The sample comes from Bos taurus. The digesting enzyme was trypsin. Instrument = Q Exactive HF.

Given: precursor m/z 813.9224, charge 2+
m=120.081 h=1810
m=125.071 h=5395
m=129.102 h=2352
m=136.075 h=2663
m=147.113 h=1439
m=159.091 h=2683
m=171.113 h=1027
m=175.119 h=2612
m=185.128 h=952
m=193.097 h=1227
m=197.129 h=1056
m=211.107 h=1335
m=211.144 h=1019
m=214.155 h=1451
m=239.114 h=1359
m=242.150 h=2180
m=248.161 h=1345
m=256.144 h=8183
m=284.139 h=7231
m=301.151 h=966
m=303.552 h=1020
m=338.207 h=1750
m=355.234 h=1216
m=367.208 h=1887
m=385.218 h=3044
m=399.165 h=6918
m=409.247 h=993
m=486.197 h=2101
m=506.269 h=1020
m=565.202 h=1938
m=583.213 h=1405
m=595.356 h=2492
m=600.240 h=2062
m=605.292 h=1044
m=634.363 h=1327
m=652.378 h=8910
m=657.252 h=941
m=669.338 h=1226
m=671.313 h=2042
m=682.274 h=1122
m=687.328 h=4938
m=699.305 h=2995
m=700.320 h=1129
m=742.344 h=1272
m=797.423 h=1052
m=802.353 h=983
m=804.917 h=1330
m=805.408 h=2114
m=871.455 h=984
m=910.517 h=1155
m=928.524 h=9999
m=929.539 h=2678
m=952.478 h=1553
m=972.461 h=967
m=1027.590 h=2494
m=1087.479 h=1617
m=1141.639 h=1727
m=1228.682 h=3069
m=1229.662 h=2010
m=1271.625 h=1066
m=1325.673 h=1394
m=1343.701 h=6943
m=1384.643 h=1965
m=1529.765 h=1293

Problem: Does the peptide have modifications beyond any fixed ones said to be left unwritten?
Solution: Modifications to report: none.

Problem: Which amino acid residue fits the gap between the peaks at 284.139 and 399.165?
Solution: The gap equals 115.026 and corresponds to aspartate (D), which has a residue mass of 115.027.

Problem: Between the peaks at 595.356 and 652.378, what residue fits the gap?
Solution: For a gap of 57.022, the match is glycine (G), with residue mass 57.021.

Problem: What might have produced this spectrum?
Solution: {"PWDSNVLYGPLHTK": "99%"}

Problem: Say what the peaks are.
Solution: {"y1-H2O": 129.10, "immonium Y": 136.08, "y1": 147.11, "immonium W": 159.09, "internal PL": 211.14, "internal HT": 239.11, "y2": 248.16, "a2": 256.14, "b2": 284.14, "internal SNV": 301.15, "y3-H2O": 367.21, "y3": 385.22, "b3": 399.17, "b4": 486.20, "b5-NH3": 583.21, "y5": 595.36, "b5": 600.24, "y6-H2O": 634.36, "y6": 652.38, "a6": 671.31, "b6-NH3": 682.27, "b6": 699.31, "y7-H2O": 797.42, "p-H2O^2": 804.92, "p-NH3^2": 805.41, "y8-H2O": 910.52, "y8": 928.52, "y9": 1027.59, "y10": 1141.64, "y11": 1228.68, "y12-H2O": 1325.67, "y12": 1343.70, "y13": 1529.77}

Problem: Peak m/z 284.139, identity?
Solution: m/z 284.139 is b2: the first 2 residues (PW), charge 1+.

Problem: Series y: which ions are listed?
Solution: y1, y2, y3, y5, y6, y8, y9, y10, y11, y12 and y13.

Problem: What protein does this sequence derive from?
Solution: Alpha-aminoadipic semialdehyde dehydrogenase (ALDH7A1, Q2KJC9), residues 362 to 375.

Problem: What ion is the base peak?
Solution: Assignment for m/z 928.524: y8, i.e. the last 8 residues (LYGPLHTK), charge 1+.